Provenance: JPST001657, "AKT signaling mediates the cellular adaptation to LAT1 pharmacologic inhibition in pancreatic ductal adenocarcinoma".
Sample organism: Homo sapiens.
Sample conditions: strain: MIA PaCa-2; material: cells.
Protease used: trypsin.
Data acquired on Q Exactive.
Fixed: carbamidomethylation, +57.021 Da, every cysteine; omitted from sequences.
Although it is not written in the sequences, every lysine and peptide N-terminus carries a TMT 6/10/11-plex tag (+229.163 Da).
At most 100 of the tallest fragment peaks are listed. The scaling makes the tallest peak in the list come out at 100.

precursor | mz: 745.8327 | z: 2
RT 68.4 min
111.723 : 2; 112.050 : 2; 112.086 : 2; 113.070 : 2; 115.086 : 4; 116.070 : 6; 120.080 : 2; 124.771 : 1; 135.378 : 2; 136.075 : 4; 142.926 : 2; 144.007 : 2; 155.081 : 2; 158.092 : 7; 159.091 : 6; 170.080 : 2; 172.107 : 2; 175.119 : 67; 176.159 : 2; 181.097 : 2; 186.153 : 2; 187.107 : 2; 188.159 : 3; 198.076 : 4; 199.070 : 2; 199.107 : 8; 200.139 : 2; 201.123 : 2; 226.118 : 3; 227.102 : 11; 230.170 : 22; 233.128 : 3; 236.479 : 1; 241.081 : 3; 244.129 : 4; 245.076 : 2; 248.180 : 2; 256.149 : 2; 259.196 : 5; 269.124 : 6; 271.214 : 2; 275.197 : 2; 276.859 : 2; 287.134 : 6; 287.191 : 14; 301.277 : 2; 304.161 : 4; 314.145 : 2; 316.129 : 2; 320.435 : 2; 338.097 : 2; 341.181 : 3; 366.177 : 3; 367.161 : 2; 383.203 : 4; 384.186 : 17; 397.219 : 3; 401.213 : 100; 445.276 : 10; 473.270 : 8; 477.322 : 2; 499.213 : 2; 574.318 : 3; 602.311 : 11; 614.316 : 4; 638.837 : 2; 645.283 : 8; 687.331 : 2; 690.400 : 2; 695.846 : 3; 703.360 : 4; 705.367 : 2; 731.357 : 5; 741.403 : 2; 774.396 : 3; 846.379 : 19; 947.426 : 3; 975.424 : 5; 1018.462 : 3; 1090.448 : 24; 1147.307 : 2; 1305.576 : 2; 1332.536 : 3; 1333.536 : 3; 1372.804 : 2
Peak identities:
- y1+ +R, 175.119
- y2+ +E, 304.161
- y3+ +P, 401.213
- y5+ +ED, 645.283
- b1+ +G, 287.191
- b2+ +W, 473.270
- b3+ +E, 602.311
- b4+ +E, 731.357
- b5+ +D, 846.379
- b6+ +E, 975.424
- b7+ +D, 1090.448
- y1-NH3+, 158.092
- y2-NH3+, 287.134
- y3-H2O+, 383.203
- y3-NH3+, 384.186
- y4-NH3+, 499.213
- a1+, 259.196
- a2+, 445.276
- a3+, 574.318
- a4+, 703.360
- a6+, 947.426
- internal-PE-CO, 199.107
- internal-PE, 227.102
- internal-ED, 245.076
- internal-WE, 316.129
- Imm-R-NH3, 112.086
- Imm-W, 159.091
- cleaved tag, 230.170
Peptide call: GWEEDEDPER
Probability: 99%
Other contenders: none close
Mods: only the fixed ones | Formula: C60[13C]4H92N15[15N]O25 | Calculated monoisotopic mass: 1489.6524 Da | Matched intensity: 73% | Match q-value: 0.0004 | Protein: U4/U6.U5 tri-snRNP-associated protein 1 (SART1, O43290) | Residues: 538-547 | Order not shown by the fragments: none